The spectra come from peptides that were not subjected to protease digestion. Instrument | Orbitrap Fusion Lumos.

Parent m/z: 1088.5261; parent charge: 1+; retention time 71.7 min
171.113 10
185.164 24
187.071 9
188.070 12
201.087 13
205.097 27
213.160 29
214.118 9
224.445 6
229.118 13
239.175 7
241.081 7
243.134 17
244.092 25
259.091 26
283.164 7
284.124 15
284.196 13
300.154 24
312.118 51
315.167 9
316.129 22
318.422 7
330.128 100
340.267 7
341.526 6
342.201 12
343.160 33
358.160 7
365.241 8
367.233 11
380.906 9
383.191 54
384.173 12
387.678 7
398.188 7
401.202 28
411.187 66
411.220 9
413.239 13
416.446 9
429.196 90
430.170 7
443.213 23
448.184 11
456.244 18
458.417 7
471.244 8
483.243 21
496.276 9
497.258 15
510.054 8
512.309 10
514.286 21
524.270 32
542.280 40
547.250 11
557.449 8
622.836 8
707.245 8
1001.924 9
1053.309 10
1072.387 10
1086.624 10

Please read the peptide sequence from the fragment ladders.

The precursor at m/z 1088.5261, charge 1+, has a neutral mass of 1087.519 Da.

The y series goes from the C-terminus, and its starting value is water plus a proton (19.018):
y1 205.097: +186.079 = W
y? 448.184: +243.087 = possibly D + Q, or E + N, or G + W (order not shown)
y? 547.250: +99.066 = V
From the last y ion up to MH+: 541.28 = a stretch of undetermined residues

The b series goes from the N-terminus, and its starting value is a proton (1.007):
b2 259.091: +258.084 = a mass that would fit E + E
b3 330.128: +71.037 = A
b4 429.196: +99.068 = V
b5 542.280: +113.084 = L/I

Result: <258.084>AVLV<243.087>W, incomplete where a mass is shown. Each L may be isoleucine.

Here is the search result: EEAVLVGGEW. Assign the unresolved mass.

- EE: calculated 258.085, observed 258.084
- GGE: calculated 243.086, observed 243.087
Peptide mass: 1087.519 Da (calculated).

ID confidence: firm
Peak identities: 205.097 y1; 214.118 internal-VGG; 244.092 internal-GGE; 259.091 b2; 284.196 internal-AVL; 300.154 internal-EAV; 316.129 y2-H2O; 330.128 b3; 343.160 internal-VGGE; 401.202 a4; 413.239 internal-EAVL; 429.196 b4; 430.170 y4-H2O; 448.184 y4; 514.286 a5; 524.270 b5-H2O; 542.280 b5; 547.250 y5